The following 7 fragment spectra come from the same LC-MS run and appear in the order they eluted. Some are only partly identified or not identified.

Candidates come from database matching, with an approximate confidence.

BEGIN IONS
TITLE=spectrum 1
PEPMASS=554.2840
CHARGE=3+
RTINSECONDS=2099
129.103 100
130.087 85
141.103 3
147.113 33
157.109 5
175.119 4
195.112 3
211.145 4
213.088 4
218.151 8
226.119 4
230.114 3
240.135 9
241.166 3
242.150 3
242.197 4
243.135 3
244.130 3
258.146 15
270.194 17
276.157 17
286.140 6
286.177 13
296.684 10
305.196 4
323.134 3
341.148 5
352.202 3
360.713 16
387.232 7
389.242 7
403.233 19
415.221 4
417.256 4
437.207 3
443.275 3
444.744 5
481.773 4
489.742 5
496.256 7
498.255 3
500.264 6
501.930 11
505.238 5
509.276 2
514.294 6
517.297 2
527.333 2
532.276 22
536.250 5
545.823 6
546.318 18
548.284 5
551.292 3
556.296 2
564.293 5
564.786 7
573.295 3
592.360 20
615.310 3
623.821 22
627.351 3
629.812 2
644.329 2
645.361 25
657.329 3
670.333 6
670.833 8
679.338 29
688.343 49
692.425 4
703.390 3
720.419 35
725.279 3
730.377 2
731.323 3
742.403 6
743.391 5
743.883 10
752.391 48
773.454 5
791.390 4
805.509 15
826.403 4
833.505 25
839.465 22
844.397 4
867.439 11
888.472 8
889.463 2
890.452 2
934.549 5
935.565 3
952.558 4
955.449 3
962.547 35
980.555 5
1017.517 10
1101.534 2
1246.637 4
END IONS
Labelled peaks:
y1-18 129.103
y1-17 130.087
y1 147.113
y2 218.151
b2 286.177
y8^2 387.232
y5 403.233
b3 415.221
y9^2 444.744
b4-18 498.255
y10-18^2 500.264
y6 532.276
precursor-18^3 548.284
y11-18^2 564.293
y11-17^2 564.786
y11^2 573.295
y12-17^2 615.310
y12^2 623.821
y7-18 627.351
b10^2 629.812
b5 644.329
y7 645.361
y13-18^2 679.338
y13^2 688.343
y8 773.454
y9 888.472
y10 1017.517
y12 1246.637
Leading candidate: VK(cm)ETQEDKLEGGAAK (confidence 60%)

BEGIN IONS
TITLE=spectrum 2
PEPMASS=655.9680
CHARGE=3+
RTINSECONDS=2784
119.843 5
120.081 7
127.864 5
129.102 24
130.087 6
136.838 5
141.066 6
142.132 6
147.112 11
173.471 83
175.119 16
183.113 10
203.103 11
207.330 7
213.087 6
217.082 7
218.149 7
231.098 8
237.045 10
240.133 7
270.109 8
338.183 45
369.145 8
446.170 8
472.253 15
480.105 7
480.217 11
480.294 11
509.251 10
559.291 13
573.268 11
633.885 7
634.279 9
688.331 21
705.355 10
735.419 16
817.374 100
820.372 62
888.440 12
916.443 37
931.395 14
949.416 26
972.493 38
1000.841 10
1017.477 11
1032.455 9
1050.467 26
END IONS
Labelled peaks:
y1-18 129.102
y1-17 130.087
y1 147.112
internal-TE-28 203.103
internal-TE-18 213.087
internal-SE 217.082
y2 218.149
internal-TE 231.098
b4 472.253
b9^2 509.251
b5 559.291
b6 688.331
y7 705.355
b7 817.374
y8 820.372
b8 916.443
y9-18 931.395
y9 949.416
b9 1017.477
y10-18 1032.455
y10 1050.467
Leading candidate: RSEVSEEVTEN(deam)GTEEAAK (confidence 95%)
Precursor mass error: +0.6 ppm; Intensity explained: 54%; Organism: Homo sapiens; Residues the ladder does not order: R1-V4, G12-A16

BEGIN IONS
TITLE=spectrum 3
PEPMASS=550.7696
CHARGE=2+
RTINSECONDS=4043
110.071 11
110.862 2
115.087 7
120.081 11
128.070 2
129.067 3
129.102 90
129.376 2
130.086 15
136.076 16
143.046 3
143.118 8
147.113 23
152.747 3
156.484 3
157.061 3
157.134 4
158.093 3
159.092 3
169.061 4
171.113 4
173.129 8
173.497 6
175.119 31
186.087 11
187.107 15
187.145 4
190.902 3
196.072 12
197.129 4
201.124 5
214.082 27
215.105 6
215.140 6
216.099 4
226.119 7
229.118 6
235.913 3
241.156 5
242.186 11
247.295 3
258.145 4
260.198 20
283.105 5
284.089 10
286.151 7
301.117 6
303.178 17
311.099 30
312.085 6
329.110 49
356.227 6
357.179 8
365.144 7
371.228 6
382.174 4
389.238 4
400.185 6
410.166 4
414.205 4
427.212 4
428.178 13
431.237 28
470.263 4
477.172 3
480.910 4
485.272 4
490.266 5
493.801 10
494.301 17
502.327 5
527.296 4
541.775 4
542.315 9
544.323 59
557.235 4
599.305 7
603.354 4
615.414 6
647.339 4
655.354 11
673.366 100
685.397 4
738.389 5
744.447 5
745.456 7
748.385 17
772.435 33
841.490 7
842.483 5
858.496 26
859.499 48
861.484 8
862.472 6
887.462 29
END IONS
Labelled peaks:
b1 143.046
y1-17 158.093
y1 175.119
a2 186.087
internal-DV-28 187.107
b2-18 196.072
internal-VE-28 201.124
b2 214.082
internal-DV 215.105
internal-VE 229.118
y2-17 286.151
a3 301.117
y2 303.178
b3-18 311.099
b3-17 312.085
b3 329.110
a4 400.185
b4-18 410.166
b4 428.178
y3 431.237
internal-VELQ 470.263
y4-17 527.296
y4 544.323
y5-18 655.354
y5 673.366
y6 772.435
y7 887.462
Leading candidate: (fo)-NADVELQQR (confidence 85%)
Precursor mass error: -1.0 ppm; Intensity explained: 47%; Residues the ladder does not order: none

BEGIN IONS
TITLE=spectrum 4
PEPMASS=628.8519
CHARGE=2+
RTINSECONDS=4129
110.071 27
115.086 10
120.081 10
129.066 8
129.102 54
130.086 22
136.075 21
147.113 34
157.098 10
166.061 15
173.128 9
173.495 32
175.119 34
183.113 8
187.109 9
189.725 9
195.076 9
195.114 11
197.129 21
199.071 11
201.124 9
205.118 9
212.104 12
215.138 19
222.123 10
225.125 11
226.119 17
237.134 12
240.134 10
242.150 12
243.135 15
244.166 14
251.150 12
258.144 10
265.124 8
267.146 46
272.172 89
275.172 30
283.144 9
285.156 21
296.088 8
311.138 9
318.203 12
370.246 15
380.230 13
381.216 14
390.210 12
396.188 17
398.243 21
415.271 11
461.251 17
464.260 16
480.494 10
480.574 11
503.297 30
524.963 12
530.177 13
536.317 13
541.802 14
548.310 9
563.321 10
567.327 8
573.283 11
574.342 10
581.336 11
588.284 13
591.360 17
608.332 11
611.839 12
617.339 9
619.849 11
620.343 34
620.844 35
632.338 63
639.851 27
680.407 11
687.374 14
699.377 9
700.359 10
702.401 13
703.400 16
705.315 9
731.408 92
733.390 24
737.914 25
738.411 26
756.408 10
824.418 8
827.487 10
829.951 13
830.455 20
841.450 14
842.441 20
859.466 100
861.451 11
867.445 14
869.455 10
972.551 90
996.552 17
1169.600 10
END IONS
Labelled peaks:
a1 129.102
b1 157.098
y1 175.119
b2-18 267.146
b2 285.156
a3 370.246
b3-18 380.230
b3-17 381.216
y3 390.210
b3 398.243
y4 503.297
b9^2 541.802
b5-17 608.332
precursor-18^2 619.849
precursor-17^2 620.343
precursor-17^2+i 620.844
y5 632.338
y6 731.408
y7-18 841.450
y7-17 842.441
y7 859.466
y8 972.551
Leading candidate: (fo)-KQLQVELQSR (confidence 65%); else K(fo)QLQVELQSR (confidence 15%)
The peaks do not settle the modification site.

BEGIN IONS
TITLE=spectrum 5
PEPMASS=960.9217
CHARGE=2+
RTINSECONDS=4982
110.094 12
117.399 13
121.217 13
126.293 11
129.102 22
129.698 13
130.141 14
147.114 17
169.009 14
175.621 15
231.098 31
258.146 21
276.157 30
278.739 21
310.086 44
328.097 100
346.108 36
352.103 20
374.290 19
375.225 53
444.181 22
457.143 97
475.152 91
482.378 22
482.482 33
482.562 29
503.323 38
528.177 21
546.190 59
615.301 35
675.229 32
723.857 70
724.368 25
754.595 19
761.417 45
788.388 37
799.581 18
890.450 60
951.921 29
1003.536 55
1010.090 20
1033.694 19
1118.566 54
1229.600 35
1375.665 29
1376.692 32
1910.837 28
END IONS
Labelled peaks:
y1-18 129.102
y1 147.114
internal-TE 231.098
y2-18 258.146
y2 276.157
b3-18 328.097
b3 346.108
y3 375.225
b4-18 457.143
b4 475.152
y4 503.323
b5-18 528.177
b5 546.190
y10-17^2 615.301
b6 675.229
y12^2 723.857
y7 890.450
precursor-18^2 951.921
y8 1003.536
y9 1118.566
y10-17 1229.600
y11 1375.665
Leading candidate: C(cm)T(-h2o)TEAEQDIEEEKVEK (confidence 45%); else C(cm)TT(-h2o)EAEQDIEEEKVEK (confidence 40%)
The peaks do not settle the modification site.
Organism: Homo sapiens

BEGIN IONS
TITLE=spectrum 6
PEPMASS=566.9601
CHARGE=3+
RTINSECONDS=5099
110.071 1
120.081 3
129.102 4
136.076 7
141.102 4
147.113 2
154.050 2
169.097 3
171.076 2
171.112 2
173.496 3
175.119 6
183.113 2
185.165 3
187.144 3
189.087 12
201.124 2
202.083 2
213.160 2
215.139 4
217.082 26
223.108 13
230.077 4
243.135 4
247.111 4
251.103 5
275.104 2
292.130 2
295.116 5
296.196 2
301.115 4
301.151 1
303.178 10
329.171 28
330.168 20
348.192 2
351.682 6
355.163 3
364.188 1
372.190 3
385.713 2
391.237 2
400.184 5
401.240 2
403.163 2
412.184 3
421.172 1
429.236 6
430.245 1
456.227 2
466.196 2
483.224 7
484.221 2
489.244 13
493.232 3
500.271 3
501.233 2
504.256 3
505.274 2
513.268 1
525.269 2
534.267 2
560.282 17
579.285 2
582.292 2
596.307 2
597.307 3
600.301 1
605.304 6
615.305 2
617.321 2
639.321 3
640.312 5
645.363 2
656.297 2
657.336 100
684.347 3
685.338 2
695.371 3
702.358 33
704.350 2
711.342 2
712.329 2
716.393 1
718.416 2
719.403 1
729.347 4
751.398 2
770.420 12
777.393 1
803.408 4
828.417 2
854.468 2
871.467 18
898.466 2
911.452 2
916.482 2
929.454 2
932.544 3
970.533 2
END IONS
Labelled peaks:
internal-PA-28 141.102
internal-PA 169.097
internal-VA 171.112
y1 175.119
internal-VT-18 183.113
internal-LV-28 185.165
internal-TL-28 187.144
a2 189.087
internal-VT 201.124
internal-NN(deam)-28 202.083
internal-LV 213.160
internal-TL 215.139
b2 217.082
internal-NN(deam) 230.077
internal-EL 243.135
internal-ANN(deam) 301.115
y2 303.178
y6^2 329.171
b3 330.168
internal-PAGE 355.163
y7^2 385.713
internal-VANN(deam) 400.184
a4 401.240
b4 429.236
internal-PAGEQ 483.224
y4 489.244
b5 500.271
y5 560.282
b6-18 596.307
y11^2 600.301
y6-18 639.321
y6-17 640.312
y6 657.336
b7-18 711.342
b7-17 712.329
b7 729.347
y7 770.420
b8 828.417
y8 871.467
b9-18 911.452
b9 929.454
y9 970.533
Leading candidate: SELVANN(deam)VTLPAGEQR (confidence 55%); else SELVAN(deam)NVTLPAGEQR (confidence 40%)
The peaks do not settle the modification site.
Organism: Homo sapiens

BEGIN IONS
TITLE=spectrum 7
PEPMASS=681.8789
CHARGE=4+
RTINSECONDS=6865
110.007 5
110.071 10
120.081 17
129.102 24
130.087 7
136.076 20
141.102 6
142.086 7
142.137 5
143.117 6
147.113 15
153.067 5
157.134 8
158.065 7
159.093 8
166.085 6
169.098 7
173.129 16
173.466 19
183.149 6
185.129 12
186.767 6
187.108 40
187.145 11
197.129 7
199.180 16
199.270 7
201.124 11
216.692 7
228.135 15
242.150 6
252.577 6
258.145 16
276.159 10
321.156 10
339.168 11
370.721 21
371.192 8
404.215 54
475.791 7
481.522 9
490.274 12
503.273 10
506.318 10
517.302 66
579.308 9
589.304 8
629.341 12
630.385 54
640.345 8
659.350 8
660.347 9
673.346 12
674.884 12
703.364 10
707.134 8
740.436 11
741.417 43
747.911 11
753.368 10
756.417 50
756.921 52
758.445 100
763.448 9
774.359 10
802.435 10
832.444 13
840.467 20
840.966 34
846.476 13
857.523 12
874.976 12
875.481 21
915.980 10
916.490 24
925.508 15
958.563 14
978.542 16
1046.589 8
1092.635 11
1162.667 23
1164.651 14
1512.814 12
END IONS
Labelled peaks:
Imm-H 110.071
y1-18 129.102
y1-17 130.087
Imm-Y 136.076
internal-PA-28 141.102
y1 147.113
internal-IA-28 157.134
internal-PA 169.098
internal-SL-28 173.129
internal-IA 185.129
a2 199.180
internal-SL 201.124
internal-NL 228.135
internal-QI 242.150
y2-18 258.145
y2 276.159
y7-18^2 370.721
internal-LGAE 371.192
y4 404.215
b5 506.318
y5 517.302
y6 630.385
b13^2 674.884
y7-18 740.436
y7-17 741.417
b14-17^2 747.911
b14^2 756.417
b14^2+i 756.921
y7 758.445
b8 763.448
b16^2 840.467
b16^2+i 840.966
b9-18 846.476
y8 857.523
b17-18^2 874.976
b17-17^2 875.481
b18-18^2 925.508
y9 958.563
b10 978.542
b12 1162.667
Leading candidate: LIAHAGSLTNLAK(cm)YPASTVQILGAEK (confidence 75%)

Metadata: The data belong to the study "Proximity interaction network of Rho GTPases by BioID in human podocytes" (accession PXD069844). The material is from Homo sapiens. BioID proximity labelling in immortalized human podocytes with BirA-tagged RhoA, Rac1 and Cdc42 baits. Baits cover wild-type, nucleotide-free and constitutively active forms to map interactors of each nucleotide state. Sample details: material: immortalized podocytes, streptavidin pulldown; treatment: BioID bait Rac1; genotype: nucleotide-free mutant. The proteins were cleaved with trypsin. Instrument of acquisition: Orbitrap Fusion.